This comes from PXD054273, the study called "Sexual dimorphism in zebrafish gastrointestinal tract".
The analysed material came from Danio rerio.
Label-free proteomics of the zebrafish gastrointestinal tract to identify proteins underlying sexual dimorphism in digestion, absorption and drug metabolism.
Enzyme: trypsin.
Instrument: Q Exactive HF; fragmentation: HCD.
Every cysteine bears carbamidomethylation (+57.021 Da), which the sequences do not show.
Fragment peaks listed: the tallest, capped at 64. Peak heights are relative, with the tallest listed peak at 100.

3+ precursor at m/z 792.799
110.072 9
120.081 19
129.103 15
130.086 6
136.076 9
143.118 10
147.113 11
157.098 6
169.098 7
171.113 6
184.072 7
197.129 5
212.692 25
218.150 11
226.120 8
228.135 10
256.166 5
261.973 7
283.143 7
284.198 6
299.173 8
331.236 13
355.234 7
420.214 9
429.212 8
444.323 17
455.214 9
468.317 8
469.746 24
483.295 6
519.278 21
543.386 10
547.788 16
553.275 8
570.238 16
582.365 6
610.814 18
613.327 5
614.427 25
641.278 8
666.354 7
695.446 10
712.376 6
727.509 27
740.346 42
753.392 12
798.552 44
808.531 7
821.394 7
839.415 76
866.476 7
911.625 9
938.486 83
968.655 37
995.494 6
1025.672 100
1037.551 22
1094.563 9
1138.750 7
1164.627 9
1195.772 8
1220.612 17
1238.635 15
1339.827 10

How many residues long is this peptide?
Residue count: 25.

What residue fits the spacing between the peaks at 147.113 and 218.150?
The residue matching the gap of 71.037 is alanine (A), residue mass 71.037.

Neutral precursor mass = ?
Applying (m/z − 1.00728) × 3 yields 2375.375 Da.

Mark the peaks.
ion	m/z
y1-H2O	129.10
y1-NH3	130.09
internal AV-CO	143.12
y1	147.11
internal VG	157.10
internal AV	171.11
b2	197.13
y2	218.15
internal GIG	228.14
internal VVG	256.17
internal IAV	284.20
internal GGLA	299.17
y3	331.24
internal VVVG	355.23
y4	444.32
internal PEDL	455.21
y5	543.39
internal PEDLD	570.24
y6	614.43
internal PEDLDA	641.28
y7	727.51
b7	740.35
y8	798.55
b8-H2O	821.39
b8	839.42
y9	911.63
b9	938.49
y10	968.66
y11	1025.67
b10	1037.55
b11	1094.56
y12	1138.75
y13	1195.77
b13-H2O	1220.61
b13	1238.64
y15	1339.83

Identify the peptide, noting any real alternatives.
VPEDLDAVVVGSGIGGLAIAVLLAK, probability 95%

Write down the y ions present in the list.
y1, y2, y3, y4, y5, y6, y7, y8, y9, y10, y11, y12, y13 and y15.

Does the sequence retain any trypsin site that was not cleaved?
No missed cleavages.

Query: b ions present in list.
b2, b7, b8, b9, b10, b11 and b13.